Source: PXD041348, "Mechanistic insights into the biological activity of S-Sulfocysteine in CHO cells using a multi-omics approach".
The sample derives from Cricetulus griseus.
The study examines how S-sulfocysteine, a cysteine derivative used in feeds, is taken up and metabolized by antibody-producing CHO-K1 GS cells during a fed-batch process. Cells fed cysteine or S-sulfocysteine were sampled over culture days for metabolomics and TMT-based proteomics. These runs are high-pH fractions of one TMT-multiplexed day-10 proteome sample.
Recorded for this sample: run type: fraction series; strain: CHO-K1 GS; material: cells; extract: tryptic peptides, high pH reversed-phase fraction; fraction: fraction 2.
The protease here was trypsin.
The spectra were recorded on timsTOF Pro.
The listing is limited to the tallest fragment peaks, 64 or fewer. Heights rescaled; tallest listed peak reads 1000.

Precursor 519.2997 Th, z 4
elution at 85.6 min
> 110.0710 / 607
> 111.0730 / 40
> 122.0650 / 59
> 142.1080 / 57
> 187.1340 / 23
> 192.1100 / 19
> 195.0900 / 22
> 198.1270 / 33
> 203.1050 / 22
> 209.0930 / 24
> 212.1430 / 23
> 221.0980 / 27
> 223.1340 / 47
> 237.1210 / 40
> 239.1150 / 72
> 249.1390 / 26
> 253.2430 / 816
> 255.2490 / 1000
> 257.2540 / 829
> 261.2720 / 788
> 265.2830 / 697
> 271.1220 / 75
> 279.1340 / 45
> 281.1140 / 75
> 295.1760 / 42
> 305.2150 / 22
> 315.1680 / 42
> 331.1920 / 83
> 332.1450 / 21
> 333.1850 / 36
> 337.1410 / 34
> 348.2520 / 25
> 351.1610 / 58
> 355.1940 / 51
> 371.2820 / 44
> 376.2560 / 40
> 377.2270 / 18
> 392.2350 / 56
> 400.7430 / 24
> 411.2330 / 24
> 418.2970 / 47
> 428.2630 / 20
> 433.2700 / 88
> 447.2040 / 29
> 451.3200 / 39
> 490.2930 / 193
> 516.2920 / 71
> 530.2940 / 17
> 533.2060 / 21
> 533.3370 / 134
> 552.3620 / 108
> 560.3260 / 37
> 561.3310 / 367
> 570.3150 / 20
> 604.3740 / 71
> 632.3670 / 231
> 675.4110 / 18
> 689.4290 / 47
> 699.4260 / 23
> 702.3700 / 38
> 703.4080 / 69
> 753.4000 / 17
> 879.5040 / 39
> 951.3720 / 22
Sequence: (tmtpro)-AGGAAAIITEPEHTK(tmtpro) (99%)
Modifications: a TMTpro tag on the N-terminus and a TMTpro tag on K15
Molecular formula: C79[13C]14H154N20[15N]4O28
Theoretical neutral mass: 2073.1715 Da
Precursor mass error: -0.9 ppm
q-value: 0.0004
Protein's organism: Cricetulus griseus
Neutral mass: 2073.170 Da
Order not shown by the fragments: I7-E12
Explained peaks: 451.32 [y1] | 552.36 [y2] | 689.43 [y3] | 411.23 [y13⁴⁺] | 376.26 [b1] | 433.27 [b2] | 490.29 [b3] | 561.33 [b4] | 632.37 [b5] | 703.41 [b6] | 348.25 [a1] | 533.34 [a4] | 604.37 [a5] | 675.41 [a6] | 110.07 [immonium H] | 305.22 [intact tag] | 111.07 [immonium H 13C]